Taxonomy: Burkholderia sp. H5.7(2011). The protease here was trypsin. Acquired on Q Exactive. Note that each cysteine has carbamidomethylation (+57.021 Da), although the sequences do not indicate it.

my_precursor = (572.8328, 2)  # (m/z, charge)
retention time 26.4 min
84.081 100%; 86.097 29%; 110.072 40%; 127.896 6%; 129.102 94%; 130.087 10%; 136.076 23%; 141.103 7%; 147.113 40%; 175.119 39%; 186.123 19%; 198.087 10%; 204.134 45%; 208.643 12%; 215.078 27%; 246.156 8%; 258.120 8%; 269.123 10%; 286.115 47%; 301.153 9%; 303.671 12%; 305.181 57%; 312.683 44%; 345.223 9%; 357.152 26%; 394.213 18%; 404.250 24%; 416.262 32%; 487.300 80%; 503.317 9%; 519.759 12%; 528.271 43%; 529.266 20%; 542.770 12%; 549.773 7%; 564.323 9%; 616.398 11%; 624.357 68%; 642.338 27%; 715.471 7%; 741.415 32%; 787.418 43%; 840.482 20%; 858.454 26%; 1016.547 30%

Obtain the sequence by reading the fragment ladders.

Since the precursor at m/z 572.8328 has charge 2+, its neutral mass is 1143.651 Da.

Take water plus a proton (19.018) as the start and read the y series from the C-terminus:
y1 147.113: +128.095 = K
y2 204.134: +57.021 = G
y3 305.181: +101.047 = T
y4 404.250: +99.069 = V
y5 503.317: +99.067 = V
y6 616.398: +113.081 = L/I
y7 715.471: +99.073 = V
Gap from the last y ion to MH+: 429.19 = a stretch of undetermined residues

The b series is read from the N-terminus and starts from a proton (1.007):
b2 186.123: +185.116 = a gap that could be G + K
b3 301.153: +115.030 = D
b5 529.266: +228.113 = a gap that could be D + L/I, or E + V, or M + P
b6 642.338: +113.072 = L/I
b7 741.415: +99.077 = V
b8 840.482: +99.067 = V
Delta mass, final b ion to full peptide (MH+ minus water): 286.17 = a stretch of undetermined residues

Joining the ladders at b 301.153 and y 715.471: 129.04 = E

Partial sequence: [185.116 Da]DEVLVVTGK. Mass does not tell L from I, so L stands for either.

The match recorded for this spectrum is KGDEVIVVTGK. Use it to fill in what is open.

185.116 Da is KG, whose residues add up to 185.116.
Its calculated mass is 1143.650 Da, and the precursor gives 1143.651.

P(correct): 99%
Annotation:
ion	m/z
immonium K-NH3	84.081
immonium L/I	86.097
y1-H2O	129.102
y1-NH3	130.087
y1	147.113
b2	186.123
y2	204.134
b3	301.153
y3	305.181
y4	404.250
y5	503.317
b5	529.266
precursor-NH3²⁺	564.323
y6	616.398
b6	642.338
y7	715.471
b7	741.415
b8	840.482